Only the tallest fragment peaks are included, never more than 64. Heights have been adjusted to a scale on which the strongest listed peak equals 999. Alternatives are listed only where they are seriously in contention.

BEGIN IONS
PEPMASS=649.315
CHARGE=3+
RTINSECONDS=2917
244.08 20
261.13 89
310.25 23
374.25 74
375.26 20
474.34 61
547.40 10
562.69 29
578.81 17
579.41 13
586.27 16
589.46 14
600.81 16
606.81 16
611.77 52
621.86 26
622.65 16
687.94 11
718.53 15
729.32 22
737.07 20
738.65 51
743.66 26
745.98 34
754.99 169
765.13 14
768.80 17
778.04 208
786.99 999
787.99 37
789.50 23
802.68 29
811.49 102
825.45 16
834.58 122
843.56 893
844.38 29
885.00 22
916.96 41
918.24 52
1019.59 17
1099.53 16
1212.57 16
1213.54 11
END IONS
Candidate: IM(ox)LPTAM(ox)HTEAEDVSLR
Chance of being right: 0.99
Could also be: none in contention
Modifications: oxidation on M2 and oxidation on M7
Elemental formula: C81H136N22O29S2
Monoisotopic mass: 1944.9285 Da
Backbone bonds with an ion: 6 of 16
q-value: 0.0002
Precursor neutral mass: 1944.923 Da
Marked peaks: 261.13 = b2, 374.25 = b3, 474.34 = y4, 562.69 = y15^3, 611.77 = y16^3, 729.32 = y13-18^2, 738.65 = y13^2, 778.04 = y14-18^2 or b14-17^2, 786.99 = y14^2, 789.50 = y7, 834.58 = y15-18^2, 843.56 = y15^2, 916.96 = y16^2

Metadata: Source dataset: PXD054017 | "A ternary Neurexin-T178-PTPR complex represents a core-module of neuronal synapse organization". The study covers Mus musculus and Rattus norvegicus. Experimental condition: material: brain membrane fraction; treatment: affinity purification with anti-NRX1-3; method: Orbitrap Elite, CID top10. Digestion enzyme: trypsin. Fragmentation method: CID. Fragment m/z values are accurate only to about 0.5.